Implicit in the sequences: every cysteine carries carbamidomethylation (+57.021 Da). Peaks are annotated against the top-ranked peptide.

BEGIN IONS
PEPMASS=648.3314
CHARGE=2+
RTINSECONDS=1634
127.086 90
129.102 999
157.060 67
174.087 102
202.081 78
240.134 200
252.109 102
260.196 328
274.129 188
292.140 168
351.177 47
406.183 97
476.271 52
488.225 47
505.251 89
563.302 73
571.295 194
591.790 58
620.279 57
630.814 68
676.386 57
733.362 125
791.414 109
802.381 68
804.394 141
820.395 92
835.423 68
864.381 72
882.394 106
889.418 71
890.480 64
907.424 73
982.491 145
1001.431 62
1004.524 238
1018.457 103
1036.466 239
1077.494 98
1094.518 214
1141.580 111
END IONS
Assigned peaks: {"127.086": "a2", "252.109": "internal-HN", "260.196": "y2", "274.129": "b3-H2O", "292.140": "b3", "351.177": "internal-HNV", "406.183": "b4", "476.271": "y4", "488.225": "b5-NH3", "505.251": "b5", "563.302": "y5", "571.295": "y10^2", "620.279": "b6", "676.386": "y6", "733.362": "b7", "791.414": "y7", "802.381": "b8-H2O", "820.395": "b8", "889.418": "b9-H2O", "890.480": "y8", "907.424": "b9", "1004.524": "y9", "1018.457": "b10-H2O", "1036.466": "b10", "1141.580": "y10"}
Possible peptides:
1) GPHNVDLSSEKI (confidence 0.99)
Mods: none | Theoretical neutral mass: 1294.6517 Da | Precursor error: -2.7 ppm | Matched intensity: 54%

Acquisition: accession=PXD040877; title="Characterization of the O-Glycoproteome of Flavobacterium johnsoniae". The sample was obtained from Flavobacterium johnsoniae UW101. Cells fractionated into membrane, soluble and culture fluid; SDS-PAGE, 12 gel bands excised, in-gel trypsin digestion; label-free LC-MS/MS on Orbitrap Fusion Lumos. The protein sample was treated with trypsin for digestion. The instrument used was Orbitrap Fusion Lumos.